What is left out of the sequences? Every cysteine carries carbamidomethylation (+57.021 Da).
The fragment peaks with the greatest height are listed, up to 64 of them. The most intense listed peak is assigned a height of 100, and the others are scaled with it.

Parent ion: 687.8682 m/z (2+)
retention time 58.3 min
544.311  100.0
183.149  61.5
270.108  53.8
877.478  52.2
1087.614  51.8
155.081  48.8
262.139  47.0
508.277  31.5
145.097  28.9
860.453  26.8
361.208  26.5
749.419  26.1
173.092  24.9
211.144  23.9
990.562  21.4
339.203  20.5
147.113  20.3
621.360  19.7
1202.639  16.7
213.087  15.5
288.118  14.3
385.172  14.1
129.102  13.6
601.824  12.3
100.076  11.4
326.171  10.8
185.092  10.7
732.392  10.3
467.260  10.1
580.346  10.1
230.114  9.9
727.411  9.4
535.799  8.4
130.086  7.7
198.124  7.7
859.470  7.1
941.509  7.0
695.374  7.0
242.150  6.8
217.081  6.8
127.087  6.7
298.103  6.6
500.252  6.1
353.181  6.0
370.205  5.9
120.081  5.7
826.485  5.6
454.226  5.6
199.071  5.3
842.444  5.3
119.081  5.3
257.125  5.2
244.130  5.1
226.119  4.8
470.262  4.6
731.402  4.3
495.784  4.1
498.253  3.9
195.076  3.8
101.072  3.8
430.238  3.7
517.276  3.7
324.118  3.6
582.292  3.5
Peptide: ATDPIQQLFVDK (prob. 0.99)
Modifications: none
Formula: C62H99N15O20
Precursor error: +2.0 ppm
Explained intensity: 90%
Bonds covered: 10 of 11
Source protein: ATP synthase-coupling factor 6, mitochondrial (PSYICH_LOCUS1437, A0A9P0G6J9)
Position in protein: 33-44
Organism: Psylliodes chrysocephalus
Precursor neutral mass: 1373.722 Da
Fragment ions:
147.113 y1
262.139 y2
361.208 y3
508.277 y4
621.360 y5
749.419 y6
877.478 y7
990.562 y8
495.784 y8++
1087.614 y9
544.311 y9++
1202.639 y10
601.824 y10++
173.092 b2
288.118 b3
385.172 b4
498.253 b5
129.102 y1-H2O
130.086 y1-NH3
244.130 y2-H2O
731.402 y6-H2O
732.392 y6-NH3
859.470 y7-H2O
860.453 y7-NH3
430.238 y7-H2O++
535.799 y9-NH3++
155.081 b2-H2O
270.108 b3-H2O
145.097 a2
470.262 a5
183.149 int. PI-CO
185.092 int. DP-CO
199.071 int. TD-H2O
211.144 int. PI
213.087 int. DP
217.081 int. TD
242.150 int. IQ
257.125 int. QQ
326.171 int. DPI
339.203 int. PIQ
370.205 int. IQQ
454.226 int. DPIQ
467.260 int. PIQQ
517.276 int. QQLF
580.346 int. PIQQL
727.411 int. PIQQLF
101.072 imm. Q
120.081 imm. F

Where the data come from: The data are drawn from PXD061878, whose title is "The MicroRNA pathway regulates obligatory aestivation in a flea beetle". The sample comes from Psylliodes chrysocephalus. Sample conditions: material: whole body, adult females (pool of 4). Proteolytic enzyme: trypsin. Mass spectrometer: Q Exactive. Fragmentation method: HCD.